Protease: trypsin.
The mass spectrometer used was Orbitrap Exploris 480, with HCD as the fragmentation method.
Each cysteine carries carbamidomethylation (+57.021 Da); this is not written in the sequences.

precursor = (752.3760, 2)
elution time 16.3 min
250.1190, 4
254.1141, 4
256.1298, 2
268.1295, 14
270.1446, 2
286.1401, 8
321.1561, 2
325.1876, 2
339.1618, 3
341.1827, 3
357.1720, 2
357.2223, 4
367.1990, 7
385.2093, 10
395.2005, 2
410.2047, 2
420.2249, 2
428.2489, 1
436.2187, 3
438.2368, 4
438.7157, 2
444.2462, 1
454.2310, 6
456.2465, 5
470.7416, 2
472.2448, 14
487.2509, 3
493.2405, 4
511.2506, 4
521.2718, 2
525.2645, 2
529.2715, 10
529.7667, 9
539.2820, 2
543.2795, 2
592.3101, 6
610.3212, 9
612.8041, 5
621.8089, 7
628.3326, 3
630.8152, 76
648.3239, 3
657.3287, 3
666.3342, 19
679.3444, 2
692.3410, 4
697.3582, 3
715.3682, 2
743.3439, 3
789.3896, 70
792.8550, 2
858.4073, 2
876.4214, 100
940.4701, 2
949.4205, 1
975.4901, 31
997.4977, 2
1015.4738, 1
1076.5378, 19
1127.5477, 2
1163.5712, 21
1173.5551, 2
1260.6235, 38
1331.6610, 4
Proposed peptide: ATAPSTVSPYGPEAR (0.99)
Chemical formula: C65H102N18O23; Theoretical neutral mass: 1502.7365 Da; Mass error: +0.6 ppm; Share of listed intensity explained: 76%; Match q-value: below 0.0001; Precursor neutral mass: 1502.737 Da
Labelled peaks: {"y6": 692.3410, "y7": 789.3896, "y7²⁺": 395.2005, "y8": 876.4214, "y8²⁺": 438.7157, "y10": 1076.5378, "y11": 1163.5712, "y12": 1260.6235, "y12²⁺": 630.8152, "y13": 1331.6610, "y13²⁺": 666.3342, "b4": 341.1827, "b7": 628.3326, "b8": 715.3682, "y8-H2O": 858.4073, "y10-H2O²⁺": 529.7667, "y12-H2O²⁺": 621.8089, "y13-H2O²⁺": 657.3287, "b5-H2O": 410.2047, "b6-H2O": 511.2506, "b7-H2O": 610.3212, "b8-H2O": 697.3582, "APS internal": 256.1298, "PST-H2O internal": 268.1295, "TAP internal": 270.1446, "PST internal": 286.1401, "PSTV internal": 385.2093, "PSTVS internal": 472.2448}